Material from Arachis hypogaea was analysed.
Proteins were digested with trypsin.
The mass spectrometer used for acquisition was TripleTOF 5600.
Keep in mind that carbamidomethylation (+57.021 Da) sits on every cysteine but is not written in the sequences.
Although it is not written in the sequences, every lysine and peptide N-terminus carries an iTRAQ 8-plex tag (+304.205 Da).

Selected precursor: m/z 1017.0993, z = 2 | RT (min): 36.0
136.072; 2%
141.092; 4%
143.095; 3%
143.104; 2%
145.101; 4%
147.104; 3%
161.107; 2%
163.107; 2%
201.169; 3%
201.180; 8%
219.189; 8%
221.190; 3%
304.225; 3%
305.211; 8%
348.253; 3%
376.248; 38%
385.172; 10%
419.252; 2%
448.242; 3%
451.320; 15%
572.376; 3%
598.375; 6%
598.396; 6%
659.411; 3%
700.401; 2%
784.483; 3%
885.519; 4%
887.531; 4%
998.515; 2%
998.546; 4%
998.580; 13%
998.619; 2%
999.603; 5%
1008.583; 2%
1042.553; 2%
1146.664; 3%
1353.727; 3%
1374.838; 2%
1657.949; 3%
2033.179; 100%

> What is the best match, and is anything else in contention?
APVSLDFNTSVFK
Est. probability: 0.99

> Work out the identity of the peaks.
348.253 a1; 376.248 b1; 451.320 y1; 572.376 b3; 598.396 y2; 659.411 b4; 784.483 y4; 885.519 y5; 887.531 b6; 999.603 y6; 1008.583 p-NH3²⁺; 1146.664 y7; 1657.949 y12; 2033.179 p

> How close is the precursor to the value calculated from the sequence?
theoretical_mz=1017.0800; error=+19.0 ppm.

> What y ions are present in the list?
y1, y2, y4, y5, y6, y7 and y12.

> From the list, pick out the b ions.
b1, b3, b4 and b6.